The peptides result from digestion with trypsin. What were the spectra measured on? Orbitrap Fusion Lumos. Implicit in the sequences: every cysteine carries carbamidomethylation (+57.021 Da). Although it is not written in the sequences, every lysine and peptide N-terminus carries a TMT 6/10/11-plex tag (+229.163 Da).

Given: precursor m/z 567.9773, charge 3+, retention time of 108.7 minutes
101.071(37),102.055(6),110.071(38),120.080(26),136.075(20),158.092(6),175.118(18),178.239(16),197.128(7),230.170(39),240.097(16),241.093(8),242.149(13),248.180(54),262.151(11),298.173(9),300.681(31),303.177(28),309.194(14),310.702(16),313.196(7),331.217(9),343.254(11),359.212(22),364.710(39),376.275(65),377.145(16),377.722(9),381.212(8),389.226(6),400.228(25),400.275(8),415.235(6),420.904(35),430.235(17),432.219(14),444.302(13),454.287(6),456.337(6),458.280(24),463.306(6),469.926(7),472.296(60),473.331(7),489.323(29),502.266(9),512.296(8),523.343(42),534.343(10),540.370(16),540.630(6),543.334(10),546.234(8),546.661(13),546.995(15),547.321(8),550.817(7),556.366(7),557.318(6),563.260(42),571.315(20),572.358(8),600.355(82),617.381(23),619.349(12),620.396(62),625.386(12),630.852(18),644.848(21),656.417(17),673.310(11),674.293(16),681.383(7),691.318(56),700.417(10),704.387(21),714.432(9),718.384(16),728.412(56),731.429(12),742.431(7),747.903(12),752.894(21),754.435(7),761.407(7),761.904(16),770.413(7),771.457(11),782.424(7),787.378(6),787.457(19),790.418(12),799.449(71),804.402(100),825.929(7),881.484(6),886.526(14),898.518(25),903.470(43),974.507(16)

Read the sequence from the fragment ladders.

A neutral mass of 1700.910 Da follows from the precursor at m/z 567.9773 with charge 3+.

y ladder, starting at 19.018 for water plus a proton, read from the C-terminus:
y1 175.118: +156.100 = R
y2 303.177: +128.059 = Q
y3 432.219: +129.042 = E
y4 563.260: +131.041 = M
y5 691.318: +128.058 = Q
y6 804.402: +113.084 = L/I
y7 903.470: +99.068 = V
y8 974.507: +71.037 = A
Last y ion to whole peptide (MH+): 727.41 = unidentified residues

b ladder (N-terminus first), start = proton (1.007):
b1 359.212: +358.205 = E with the terminal +229.16
b2 472.296: +113.084 = L/I
b3 600.355: +128.059 = Q
b4 728.412: +128.057 = Q
b5 799.449: +71.037 = A
b6 898.518: +99.069 = V

The peptide that matches is ELQQAVLQMEQR, with a calculated mass of 1700.908 Da. The mass differences alone cannot distinguish L from I.

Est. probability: 0.99
Fragment assignments: 101.071 = immonium Q; 102.055 = immonium E; 158.092 = y1-NH3; 175.118 = y1; 230.170 = cleaved tag; 303.177 = y2; 331.217 = a1; 359.212 = b1; 432.219 = y3; 444.302 = a2; 454.287 = b2-H2O; 472.296 = b2; 546.234 = y4-NH3; 563.260 = y4; 572.358 = a3; 600.355 = b3; 673.310 = y5-H2O; 674.293 = y5-NH3; 691.318 = y5; 700.417 = a4; 728.412 = b4; 771.457 = a5; 782.424 = b5-NH3; 787.378 = y6-NH3; 799.449 = b5; 804.402 = y6; 881.484 = b6-NH3; 898.518 = b6; 903.470 = y7; 974.507 = y8